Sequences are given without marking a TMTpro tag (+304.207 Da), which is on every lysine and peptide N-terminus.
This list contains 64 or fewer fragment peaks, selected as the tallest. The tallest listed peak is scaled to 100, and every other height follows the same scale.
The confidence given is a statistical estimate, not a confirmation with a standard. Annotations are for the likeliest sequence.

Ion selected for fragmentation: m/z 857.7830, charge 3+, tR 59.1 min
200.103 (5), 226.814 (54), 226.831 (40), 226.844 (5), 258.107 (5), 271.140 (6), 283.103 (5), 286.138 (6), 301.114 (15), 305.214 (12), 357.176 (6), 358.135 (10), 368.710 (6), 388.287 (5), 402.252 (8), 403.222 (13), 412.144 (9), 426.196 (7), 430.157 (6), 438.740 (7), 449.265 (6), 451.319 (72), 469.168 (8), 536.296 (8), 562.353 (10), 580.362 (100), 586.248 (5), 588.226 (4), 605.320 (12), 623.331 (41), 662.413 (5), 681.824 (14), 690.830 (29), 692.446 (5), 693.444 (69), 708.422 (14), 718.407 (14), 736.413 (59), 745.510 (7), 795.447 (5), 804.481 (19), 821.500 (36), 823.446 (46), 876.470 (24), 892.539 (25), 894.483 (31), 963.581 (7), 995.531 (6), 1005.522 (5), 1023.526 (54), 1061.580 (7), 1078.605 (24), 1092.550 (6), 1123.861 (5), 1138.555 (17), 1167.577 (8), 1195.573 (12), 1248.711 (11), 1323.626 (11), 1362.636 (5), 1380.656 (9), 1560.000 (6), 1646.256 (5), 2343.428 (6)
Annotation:
200.103,AQ internal
258.107,DAA internal
271.140,AAQ internal
286.138,GID internal
301.114,N(+0.98)GQ internal
305.214,tag ion
357.176,GIDA internal
358.135,N(+0.98)GQG internal
402.252,y(4)-H2O++
430.157,EN(+0.98)GQ internal
449.265,b(2)
451.319,y(1)
536.296,b(3)
562.353,y(2)-H2O
580.362,y(2)
605.320,b(4)-H2O
623.331,b(4)
693.444,y(3)
708.422,a(5)
718.407,b(5)-H2O
736.413,b(5)
795.447,a(6)
804.481,y(4)-NH3
821.500,y(4)
823.446,b(6)
876.470,b(7)-H2O
892.539,y(5)
894.483,b(7)
963.581,y(6)
995.531,a(8)
1005.522,b(8)-H2O
1023.526,b(8)
1061.580,y(7)-NH3
1078.605,y(7)
1138.555,b(9)
1167.577,a(10)
1195.573,b(10)
1248.711,y(9)
1323.626,b(11)
1362.636,b(12)-H2O
1380.656,b(12)
Likeliest peptide: GSSSISAEN(+0.98)GQGIDAAQLEK (99%)
Monoisotopic mass: 2570.3321 Da | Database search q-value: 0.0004 | Protein: Uncharacterized protein (Bd2687, Q6MJT1) | Order not shown by the fragments: G1-S2

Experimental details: Proteins were cut into peptides with trypsin. The experiment used Orbitrap Fusion Lumos as its mass spectrometer.